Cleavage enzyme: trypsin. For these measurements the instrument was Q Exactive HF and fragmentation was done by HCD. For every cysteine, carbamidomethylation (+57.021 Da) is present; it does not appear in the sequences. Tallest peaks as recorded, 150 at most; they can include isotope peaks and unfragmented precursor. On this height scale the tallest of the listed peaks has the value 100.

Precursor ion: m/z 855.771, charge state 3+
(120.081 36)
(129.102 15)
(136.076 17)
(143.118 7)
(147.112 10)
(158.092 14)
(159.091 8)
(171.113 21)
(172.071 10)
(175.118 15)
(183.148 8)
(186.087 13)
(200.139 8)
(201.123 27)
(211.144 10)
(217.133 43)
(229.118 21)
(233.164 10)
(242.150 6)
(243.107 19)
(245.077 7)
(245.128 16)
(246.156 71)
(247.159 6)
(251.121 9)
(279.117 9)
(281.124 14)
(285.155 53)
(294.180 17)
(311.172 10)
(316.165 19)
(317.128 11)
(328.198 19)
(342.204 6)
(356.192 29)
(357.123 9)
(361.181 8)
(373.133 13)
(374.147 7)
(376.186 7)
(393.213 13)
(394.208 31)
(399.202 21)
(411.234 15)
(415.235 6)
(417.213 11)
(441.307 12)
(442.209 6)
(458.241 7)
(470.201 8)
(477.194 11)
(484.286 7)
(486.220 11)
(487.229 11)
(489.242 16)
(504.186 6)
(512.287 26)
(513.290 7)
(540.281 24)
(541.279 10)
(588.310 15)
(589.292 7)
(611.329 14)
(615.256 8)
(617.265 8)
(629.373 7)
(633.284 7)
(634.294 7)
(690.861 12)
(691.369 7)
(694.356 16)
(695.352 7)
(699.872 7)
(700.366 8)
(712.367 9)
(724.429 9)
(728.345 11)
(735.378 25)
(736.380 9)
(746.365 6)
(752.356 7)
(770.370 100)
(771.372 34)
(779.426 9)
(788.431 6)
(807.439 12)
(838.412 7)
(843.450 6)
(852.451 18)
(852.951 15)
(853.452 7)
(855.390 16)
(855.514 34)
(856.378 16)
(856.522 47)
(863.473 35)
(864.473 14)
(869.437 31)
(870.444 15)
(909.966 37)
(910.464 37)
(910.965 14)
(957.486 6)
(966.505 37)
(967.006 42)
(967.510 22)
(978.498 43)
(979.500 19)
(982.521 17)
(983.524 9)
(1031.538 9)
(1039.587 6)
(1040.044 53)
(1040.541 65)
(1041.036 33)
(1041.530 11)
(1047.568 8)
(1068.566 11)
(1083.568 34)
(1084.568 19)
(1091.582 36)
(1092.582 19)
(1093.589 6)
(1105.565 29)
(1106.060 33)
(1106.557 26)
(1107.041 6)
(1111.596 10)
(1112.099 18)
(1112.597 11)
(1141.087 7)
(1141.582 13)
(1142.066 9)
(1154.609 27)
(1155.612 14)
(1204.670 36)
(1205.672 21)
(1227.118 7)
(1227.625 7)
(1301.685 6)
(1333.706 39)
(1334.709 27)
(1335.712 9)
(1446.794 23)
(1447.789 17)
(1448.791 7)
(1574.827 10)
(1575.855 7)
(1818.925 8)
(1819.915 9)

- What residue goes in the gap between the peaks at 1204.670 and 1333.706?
  Subtraction gives 129.036, which matches the residue mass of glutamate (E) (129.043).

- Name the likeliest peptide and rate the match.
  LGNAMFIDEQLELLDKFVQDAR
Chance of being right: 99%

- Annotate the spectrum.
  120.081 (immonium F), 143.118 (a2), 158.092 (y1-NH3), 171.113 (b2), 172.071 (int GN), 175.118 (y1), 186.087 (int NA), 201.123 (int ID-CO), 229.118 (int ID), 242.150 (int QL), 243.107 (int GNA), 245.077 (int DE), 245.128 (y4++), 246.156 (y2), 247.159 (y2 13C), 251.121 (int MF-CO), 279.117 (int MF), 285.155 (b3), 317.128 (int NAM), 328.198 (a4), 342.204 (int LLD), 356.192 (b4), 361.181 (y3), 373.133 (int DEQ), 374.147 (int GNAM), 376.186 (int FID), 470.201 (b5-NH3), 486.220 (int IDEQ), 487.229 (b5), 489.242 (y4), 588.310 (y5), 634.294 (b6), 735.378 (y6), 736.380 (y6 13C), 779.426 (y13-NH3++), 843.450 (y14-H2O++), 852.451 (y14++), 852.951 (y14++ 13C), 853.452 (y14++ 13C2), 863.473 (y7), 864.473 (y7 13C), 909.966 (y15++), 910.464 (y15++ 13C), 910.965 (y15++ 13C2), 966.505 (y16++), 967.006 (y16++ 13C), 967.510 (y16++ 13C2), 978.498 (y8), 979.500 (y8 13C), 1031.538 (y17-NH3++), 1040.044 (y17++), 1040.541 (y17++ 13C), 1041.036 (y17++ 13C2), 1041.530 (y17++ 13C3), 1091.582 (y9), 1092.582 (y9 13C), 1093.589 (y9 13C2), 1105.565 (y18++), 1106.060 (y18++ 13C), 1106.557 (y18++ 13C2), 1141.087 (y19++), 1141.582 (y19++ 13C), 1204.670 (y10), 1205.672 (y10 13C), 1333.706 (y11), 1334.709 (y11 13C), 1335.712 (y11 13C2), 1446.794 (y12), 1447.789 (y12 13C), 1448.791 (y12 13C2), 1818.925 (y15), 1819.915 (y15 13C)